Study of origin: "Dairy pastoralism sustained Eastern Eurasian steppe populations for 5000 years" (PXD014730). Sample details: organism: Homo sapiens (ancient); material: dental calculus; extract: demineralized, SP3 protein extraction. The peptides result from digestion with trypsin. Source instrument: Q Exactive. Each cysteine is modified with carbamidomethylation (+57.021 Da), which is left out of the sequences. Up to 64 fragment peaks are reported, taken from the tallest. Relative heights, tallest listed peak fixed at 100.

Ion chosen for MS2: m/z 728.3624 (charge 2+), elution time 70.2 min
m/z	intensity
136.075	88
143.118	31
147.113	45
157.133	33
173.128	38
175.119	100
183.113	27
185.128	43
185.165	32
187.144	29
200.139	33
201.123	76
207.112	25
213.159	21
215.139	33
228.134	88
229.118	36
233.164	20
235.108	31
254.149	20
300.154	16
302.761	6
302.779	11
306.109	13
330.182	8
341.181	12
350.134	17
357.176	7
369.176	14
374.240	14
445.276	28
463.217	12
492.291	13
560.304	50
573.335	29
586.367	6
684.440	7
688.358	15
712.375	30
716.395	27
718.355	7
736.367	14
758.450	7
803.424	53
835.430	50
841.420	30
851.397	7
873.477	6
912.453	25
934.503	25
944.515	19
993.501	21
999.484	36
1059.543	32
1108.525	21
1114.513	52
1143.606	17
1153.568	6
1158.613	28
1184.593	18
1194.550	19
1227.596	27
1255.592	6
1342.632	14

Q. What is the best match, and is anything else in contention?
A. LSFDW(kyn)SGVDANLK, highly likely, 90%

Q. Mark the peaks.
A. y1 = 147.113 | a2 = 173.128 | b2-H2O = 183.113 | b2 = 201.123 | b3-H2O = 330.182 | int. SFD = 350.134 | y3 = 374.240 | y4 = 445.276 | b4 = 463.217 | y5 = 560.304 | y7 = 716.395 | y8 = 803.424 | y9 = 993.501 | y10 = 1108.525 | y11 = 1255.592 | y12 = 1342.632

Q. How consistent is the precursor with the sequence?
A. Calculated m/z: 728.3594; error: +4.2 ppm.

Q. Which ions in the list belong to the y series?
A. y1, y3, y4, y5, y7, y8, y9, y10, y11 and y12.